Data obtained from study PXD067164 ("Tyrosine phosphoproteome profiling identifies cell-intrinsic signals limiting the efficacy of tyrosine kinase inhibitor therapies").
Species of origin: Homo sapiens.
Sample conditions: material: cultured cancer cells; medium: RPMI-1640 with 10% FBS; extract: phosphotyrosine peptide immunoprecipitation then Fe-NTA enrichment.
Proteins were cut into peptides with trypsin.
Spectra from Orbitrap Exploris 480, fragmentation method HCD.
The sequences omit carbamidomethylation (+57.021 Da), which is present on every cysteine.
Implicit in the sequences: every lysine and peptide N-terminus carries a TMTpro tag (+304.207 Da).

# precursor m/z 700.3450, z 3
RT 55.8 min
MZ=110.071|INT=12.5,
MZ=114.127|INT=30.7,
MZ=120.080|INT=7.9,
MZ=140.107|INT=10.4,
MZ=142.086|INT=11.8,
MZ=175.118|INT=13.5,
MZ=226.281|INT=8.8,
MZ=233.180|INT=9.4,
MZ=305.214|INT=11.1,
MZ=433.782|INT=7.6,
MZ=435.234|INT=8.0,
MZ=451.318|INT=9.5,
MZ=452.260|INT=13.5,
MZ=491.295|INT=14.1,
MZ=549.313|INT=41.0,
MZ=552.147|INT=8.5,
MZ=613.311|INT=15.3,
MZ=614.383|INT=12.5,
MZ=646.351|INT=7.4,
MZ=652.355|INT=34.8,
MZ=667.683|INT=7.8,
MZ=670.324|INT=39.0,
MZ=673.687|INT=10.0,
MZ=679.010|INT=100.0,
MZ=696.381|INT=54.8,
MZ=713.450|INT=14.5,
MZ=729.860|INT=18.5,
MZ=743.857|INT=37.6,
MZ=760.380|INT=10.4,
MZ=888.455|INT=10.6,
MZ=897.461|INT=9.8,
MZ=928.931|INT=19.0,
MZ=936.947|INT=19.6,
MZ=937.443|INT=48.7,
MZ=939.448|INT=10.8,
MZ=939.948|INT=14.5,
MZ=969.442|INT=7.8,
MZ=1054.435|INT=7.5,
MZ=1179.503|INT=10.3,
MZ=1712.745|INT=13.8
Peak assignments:
ion	m/z
y1+	175.118
y5+	613.311
y6+	760.380
b2++	433.782
b3++	491.295
b5++	670.324
b6++	743.857
y4-CH4SO+	452.260
y5-CH4SO+	549.313
y6-CH4SO+	696.381
y8-CH4SO+	1054.435
parent-H3PO4+++	667.683
parent-CH4SO+++	679.010
immonium F	120.080
intact tag	305.214
Call: EKDY[Phospho]DFPPPM[Oxidation]R
Posterior probability: 99%
Could also be: none in contention
Elemental formula: C79[13C]14H142N17[15N]4O29PS; Theoretical neutral mass: 2098.0092 Da; Precursor mass error: +1.9 ppm; Share of listed intensity explained: 51%; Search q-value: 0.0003; Protein: Enhancer of filamentation 1 (NEDD9, Q14511); Residues: 238-248; Residues the ladder does not order: E1-K2, Y4-D5, P7-M10